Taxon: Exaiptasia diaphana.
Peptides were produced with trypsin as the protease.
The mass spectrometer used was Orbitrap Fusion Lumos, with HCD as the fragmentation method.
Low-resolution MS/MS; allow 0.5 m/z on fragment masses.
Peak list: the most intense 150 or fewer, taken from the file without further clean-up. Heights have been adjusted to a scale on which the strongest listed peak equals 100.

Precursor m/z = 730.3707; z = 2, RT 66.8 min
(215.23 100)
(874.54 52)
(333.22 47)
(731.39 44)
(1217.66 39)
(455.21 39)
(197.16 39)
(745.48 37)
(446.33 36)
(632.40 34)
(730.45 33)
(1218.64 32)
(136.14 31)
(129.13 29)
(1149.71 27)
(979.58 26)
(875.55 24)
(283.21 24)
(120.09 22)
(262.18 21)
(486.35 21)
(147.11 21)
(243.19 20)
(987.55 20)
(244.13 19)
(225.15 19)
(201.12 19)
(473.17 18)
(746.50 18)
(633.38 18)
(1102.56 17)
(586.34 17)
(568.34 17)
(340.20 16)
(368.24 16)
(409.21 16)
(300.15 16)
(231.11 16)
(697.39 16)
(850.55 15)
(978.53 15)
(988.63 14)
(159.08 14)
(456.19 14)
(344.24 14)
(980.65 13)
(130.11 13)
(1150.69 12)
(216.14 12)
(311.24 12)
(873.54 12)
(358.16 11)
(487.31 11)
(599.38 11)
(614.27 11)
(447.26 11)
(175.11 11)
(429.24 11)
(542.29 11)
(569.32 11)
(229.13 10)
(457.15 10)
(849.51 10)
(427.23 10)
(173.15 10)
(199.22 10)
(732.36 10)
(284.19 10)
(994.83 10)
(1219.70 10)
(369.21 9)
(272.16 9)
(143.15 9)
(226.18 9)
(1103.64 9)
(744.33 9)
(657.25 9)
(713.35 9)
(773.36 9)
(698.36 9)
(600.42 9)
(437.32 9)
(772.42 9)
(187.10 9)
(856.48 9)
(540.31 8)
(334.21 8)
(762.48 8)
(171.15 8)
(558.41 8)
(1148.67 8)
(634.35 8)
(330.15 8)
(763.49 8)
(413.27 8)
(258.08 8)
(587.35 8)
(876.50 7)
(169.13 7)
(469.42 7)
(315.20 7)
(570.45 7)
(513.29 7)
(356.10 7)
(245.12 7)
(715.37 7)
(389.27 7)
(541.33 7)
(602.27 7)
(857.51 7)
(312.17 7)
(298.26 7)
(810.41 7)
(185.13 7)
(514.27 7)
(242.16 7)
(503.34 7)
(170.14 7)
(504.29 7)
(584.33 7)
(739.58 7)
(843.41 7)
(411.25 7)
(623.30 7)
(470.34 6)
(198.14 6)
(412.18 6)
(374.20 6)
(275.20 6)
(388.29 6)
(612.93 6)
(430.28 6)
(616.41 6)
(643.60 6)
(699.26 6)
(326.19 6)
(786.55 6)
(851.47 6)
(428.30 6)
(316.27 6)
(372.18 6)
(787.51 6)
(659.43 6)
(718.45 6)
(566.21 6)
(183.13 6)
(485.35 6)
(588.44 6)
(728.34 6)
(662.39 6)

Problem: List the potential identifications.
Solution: EIDDLELWIADK 0.99

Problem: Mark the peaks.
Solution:
  215.23 a2
  874.54 y7
  333.22 y3
  1217.66 y10
  455.21 b4-H2O
  745.48 y6
  446.33 y4
  632.40 y5
  1218.64 y10 iso1
  129.13 y1-H2O
  875.55 y7 iso1
  262.18 y2
  147.11 y1
  243.19 b2
  987.55 y8
  225.15 b2-H2O
  473.17 b4
  746.50 y6 iso1
  633.38 y5 iso1
  1102.56 y9
  586.34 b5
  568.34 b5-H2O
  340.20 b3-H2O
  697.39 b6-H2O
  988.63 y8 iso1
  159.08 imm(W)
  456.19 b4-H2O iso1
  358.16 b3
  447.26 y4 iso1
  1103.64 y9 iso1
  698.36 b6-H2O iso1
  856.48 y7-H2O
  558.41 a5
  330.15 a3
  587.35 b5 iso1
  315.20 y3-H2O
  715.37 b6
  810.41 b7-H2O